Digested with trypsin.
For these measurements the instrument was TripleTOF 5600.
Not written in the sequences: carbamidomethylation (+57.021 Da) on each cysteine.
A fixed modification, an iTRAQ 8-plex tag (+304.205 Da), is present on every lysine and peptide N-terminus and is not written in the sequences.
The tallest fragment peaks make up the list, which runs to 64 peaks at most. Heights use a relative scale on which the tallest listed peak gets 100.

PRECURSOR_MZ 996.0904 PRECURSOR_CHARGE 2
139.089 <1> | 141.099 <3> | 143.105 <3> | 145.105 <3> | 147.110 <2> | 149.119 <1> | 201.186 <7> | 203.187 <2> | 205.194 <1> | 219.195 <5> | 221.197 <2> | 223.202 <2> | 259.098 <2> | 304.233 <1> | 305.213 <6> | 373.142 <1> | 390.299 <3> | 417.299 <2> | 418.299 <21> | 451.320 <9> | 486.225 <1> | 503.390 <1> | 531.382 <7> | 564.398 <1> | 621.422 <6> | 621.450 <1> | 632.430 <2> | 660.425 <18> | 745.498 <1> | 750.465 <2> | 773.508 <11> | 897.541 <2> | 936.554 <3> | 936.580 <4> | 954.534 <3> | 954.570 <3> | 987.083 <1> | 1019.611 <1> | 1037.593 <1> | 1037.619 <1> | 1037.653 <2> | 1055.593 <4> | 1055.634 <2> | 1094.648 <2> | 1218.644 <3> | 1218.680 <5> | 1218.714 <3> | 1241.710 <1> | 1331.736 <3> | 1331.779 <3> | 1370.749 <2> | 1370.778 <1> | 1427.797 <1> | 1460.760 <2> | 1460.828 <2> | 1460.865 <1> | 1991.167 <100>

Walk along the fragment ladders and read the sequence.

For precursor m/z 996.0904 and charge 2+: neutral mass 1990.166 Da.

y ladder as read from the C-terminus, with water plus a proton (19.018) as the base:
y1 451.320: +432.302 = K(+304.21)
y2 564.398: +113.078 = L/I
y3 621.422: +57.024 = G
y4 750.465: +129.043 = E
y5 897.541: +147.076 = F
y6 954.570: +57.029 = G
y8 1218.680: +264.110 = a gap (could be T + Y, in either order)
Difference between MH+ and the last y ion: 772.49 = residues left unassigned

From the N-terminus, the b series, with one proton (1.007) as its origin:
b1 418.299: +417.292 = L/I with the terminal +304.21
b2 531.382: +113.083 = L/I
b3 660.425: +129.043 = E
b4 773.508: +113.083 = L/I
b5 936.580: +163.072 = Y
b6 1037.619: +101.039 = T
b7 1094.648: +57.029 = G
b8 1241.710: +147.062 = F
b9 1370.749: +129.039 = E
Between the last b ion and the whole peptide (MH+ - H2O): 602.41 = residues left unassigned

Sequence matched: ILEIYTGFEGLK (theoretical mass 1990.160 Da). Telling L from I takes more than these masses.

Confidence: 99%
Peaks accounted for: cleaved tag at 305.213 | a1 at 390.299 | b1 at 418.299 | y1 at 451.320 | a2 at 503.390 | b2 at 531.382 | y2 at 564.398 | y3 at 621.422 | a3 at 632.430 | b3 at 660.425 | y4 at 750.465 | b4 at 773.508 | y5 at 897.541 | y6-H2O at 936.554 | b5 at 936.580 | y6 at 954.570 | prec-H2O^2 at 987.083 | b6-H2O at 1019.611 | y7-H2O at 1037.593 | b6 at 1037.619 | y7 at 1055.593 | b7 at 1094.648 | y8 at 1218.680 | b8 at 1241.710 | y9 at 1331.736 | b9 at 1370.749 | b10 at 1427.797 | prec at 1991.167